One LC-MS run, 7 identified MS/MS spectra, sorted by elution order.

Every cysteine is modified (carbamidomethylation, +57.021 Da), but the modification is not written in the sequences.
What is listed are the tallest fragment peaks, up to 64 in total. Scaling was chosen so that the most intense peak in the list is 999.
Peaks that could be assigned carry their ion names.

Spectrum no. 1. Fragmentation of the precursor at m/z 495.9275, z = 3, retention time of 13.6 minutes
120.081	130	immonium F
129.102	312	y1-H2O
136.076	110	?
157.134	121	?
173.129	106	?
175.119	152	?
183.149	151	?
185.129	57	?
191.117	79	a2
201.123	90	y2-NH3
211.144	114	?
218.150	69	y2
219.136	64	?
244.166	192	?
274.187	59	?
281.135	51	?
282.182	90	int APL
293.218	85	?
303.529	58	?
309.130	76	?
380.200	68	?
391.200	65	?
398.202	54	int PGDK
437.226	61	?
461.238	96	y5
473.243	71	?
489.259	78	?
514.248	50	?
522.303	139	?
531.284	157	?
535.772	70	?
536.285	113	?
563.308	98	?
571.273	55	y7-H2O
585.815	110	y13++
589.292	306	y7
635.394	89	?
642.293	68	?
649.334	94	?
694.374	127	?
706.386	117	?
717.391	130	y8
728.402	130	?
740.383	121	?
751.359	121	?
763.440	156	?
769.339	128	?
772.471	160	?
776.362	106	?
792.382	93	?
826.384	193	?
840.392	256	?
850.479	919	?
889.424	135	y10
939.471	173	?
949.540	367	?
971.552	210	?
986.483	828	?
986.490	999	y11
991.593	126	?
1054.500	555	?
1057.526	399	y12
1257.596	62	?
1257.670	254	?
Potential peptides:
1. FAPLAPGDKGAGGEAK (secure)
Mass error: -1.1 ppm
Bonds covered: 8 of 15
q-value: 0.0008
Protein match: K Homology domain-containing protein (CHLRE_12g549700v5, A0A2K3D694)
Order not shown by the fragments: F1-P3, G7-D8, G10-A11, G12-E14, A15-K16

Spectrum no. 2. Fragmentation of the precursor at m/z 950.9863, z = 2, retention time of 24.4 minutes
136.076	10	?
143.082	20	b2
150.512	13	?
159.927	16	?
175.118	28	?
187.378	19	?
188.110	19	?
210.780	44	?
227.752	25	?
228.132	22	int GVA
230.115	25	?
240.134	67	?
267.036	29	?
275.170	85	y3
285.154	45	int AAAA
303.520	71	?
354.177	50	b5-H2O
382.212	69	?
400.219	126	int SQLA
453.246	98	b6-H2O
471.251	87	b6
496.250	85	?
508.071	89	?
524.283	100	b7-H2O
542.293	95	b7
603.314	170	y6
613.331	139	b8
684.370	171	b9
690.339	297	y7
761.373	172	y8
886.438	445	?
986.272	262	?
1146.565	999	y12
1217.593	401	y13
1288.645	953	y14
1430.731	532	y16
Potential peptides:
1. AAATGVAAAAGSQLASAQEAGK (probable)
Mass error: -3.7 ppm
Bonds covered: 10 of 21
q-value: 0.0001
Protein match: Uncharacterized protein (CHLRE_06g263250v5, A0A2K3DMT2)
Order not shown by the fragments: A3-V6, G11-L14, A17-E19, A20-K22

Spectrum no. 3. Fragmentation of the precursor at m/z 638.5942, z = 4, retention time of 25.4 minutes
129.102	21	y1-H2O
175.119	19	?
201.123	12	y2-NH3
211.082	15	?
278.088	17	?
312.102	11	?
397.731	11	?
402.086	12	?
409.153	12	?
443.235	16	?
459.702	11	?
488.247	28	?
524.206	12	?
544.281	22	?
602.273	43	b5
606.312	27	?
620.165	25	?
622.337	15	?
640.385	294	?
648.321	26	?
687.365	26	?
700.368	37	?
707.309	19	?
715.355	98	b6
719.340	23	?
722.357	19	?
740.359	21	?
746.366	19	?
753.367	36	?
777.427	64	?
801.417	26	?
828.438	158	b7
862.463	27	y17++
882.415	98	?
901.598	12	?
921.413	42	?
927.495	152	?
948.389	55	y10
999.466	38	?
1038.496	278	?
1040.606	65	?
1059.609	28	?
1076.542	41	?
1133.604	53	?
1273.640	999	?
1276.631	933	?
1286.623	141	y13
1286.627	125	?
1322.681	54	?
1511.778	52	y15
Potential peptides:
1. RPTSCLLVLPKPIKGGDGDEAEAK (probable)
Mass error: +0.0 ppm
Bonds covered: 6 of 23
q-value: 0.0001
Protein match: H/ACA ribonucleoprotein complex subunit 2 (CHLRE_16g690500v5, A8JB67)
Order not shown by the fragments: R1-C5, V8-L9, P10-K11, P12-K14, G15-K24

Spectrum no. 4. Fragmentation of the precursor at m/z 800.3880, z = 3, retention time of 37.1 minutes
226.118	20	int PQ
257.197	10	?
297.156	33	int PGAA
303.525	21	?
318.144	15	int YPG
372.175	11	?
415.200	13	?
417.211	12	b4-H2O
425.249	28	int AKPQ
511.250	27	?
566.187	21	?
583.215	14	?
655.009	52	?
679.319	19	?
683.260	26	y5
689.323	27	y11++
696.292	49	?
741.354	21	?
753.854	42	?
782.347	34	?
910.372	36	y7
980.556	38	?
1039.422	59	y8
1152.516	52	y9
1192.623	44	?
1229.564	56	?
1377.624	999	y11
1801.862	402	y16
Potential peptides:
1. VTFSYPGAAKPQLEQVTCSCR (probable)
Mass error: +0.5 ppm
Bonds covered: 6 of 20
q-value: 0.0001
Protein match: Elongation factor EF-3 (CHLRE_14g615950v5, A0A2K3CXL2)
Order not shown by the fragments: V1-Y5, P6-K10, P11-Q12, Q15-V16, T17-R21

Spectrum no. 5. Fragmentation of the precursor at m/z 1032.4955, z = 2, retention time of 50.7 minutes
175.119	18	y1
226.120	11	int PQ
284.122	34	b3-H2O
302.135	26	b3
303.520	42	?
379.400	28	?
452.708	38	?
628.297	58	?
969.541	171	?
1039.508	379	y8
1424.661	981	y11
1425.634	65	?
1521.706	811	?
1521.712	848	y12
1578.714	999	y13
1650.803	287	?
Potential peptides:
1. ATEIAGPPQCPNEFLTYR (probable)
Mass error: -0.9 ppm
Bonds covered: 6 of 17
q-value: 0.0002
Protein match: MPN domain-containing protein (CHLRE_01g016050v5, A0A2K3E5Q8)
Order not shown by the fragments: A1-E3, I4-A5, P8-C10, P11-Y17

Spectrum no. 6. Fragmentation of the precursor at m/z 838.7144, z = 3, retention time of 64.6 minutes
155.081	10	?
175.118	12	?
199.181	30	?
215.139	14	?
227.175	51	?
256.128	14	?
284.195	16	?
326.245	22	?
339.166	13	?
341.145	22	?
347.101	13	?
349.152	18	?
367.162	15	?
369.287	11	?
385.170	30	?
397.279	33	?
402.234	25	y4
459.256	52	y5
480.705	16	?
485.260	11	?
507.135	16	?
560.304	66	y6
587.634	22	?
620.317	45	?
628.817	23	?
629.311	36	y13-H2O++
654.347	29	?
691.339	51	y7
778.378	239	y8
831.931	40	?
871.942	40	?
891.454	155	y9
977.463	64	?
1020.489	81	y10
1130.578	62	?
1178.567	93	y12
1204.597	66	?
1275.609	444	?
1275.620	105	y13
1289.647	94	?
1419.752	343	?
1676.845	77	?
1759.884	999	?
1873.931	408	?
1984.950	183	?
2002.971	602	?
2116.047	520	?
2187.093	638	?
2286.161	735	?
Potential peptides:
1. GLCSNFLCDATPGTEISMTGPTGK (probable)
Mass error: -0.9 ppm
Bonds covered: 9 of 23
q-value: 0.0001
Order not shown by the fragments: G1-T11, G13-T14, P21-K24
Further peaks fit a co-eluting peptide: IIVAIENPQDICVLSARPYGQR (3+, m/z 838.12): y1 175.118, b2 227.175, b3 326.245, b4 397.279, y5 620.317, y12 1419.752, y15 1759.884, y16 1873.931, y17 2002.971, y18 2116.047, y19 2187.093, y20 2286.161

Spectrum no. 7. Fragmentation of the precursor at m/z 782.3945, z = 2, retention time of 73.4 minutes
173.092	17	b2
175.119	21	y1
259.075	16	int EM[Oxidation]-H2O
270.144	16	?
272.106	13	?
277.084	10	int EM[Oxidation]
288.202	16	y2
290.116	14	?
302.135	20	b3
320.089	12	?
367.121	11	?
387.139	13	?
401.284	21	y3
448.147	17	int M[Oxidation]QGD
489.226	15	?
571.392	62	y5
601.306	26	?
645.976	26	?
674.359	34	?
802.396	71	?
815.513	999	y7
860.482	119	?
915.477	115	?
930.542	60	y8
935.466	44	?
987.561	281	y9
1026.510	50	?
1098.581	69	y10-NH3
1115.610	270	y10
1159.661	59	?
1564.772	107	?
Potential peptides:
1. TAEM[Oxidation]QGDPFGLLLR (secure)
Mass error: -1.2 ppm
Bonds covered: 10 of 13
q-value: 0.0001
Protein match: ATP-dependent Clp protease proteolytic subunit (CHLRE_12g500950v5, A8IJ60)
Order not shown by the fragments: T1-A2, P8-F9, G10-L11

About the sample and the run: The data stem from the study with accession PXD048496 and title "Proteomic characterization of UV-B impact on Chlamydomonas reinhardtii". Sample: Chlamydomonas reinhardtii. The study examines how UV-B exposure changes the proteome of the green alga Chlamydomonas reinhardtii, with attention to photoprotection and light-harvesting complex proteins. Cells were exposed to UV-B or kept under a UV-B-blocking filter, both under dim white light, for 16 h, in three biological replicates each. Experimental condition: material: cells, membrane-enriched pellet; treatment: control (UV-B blocked); time: 16 h; medium: High Salt Medium. Digestion of the proteins employed trypsin. Instrument of acquisition: Q Exactive HF.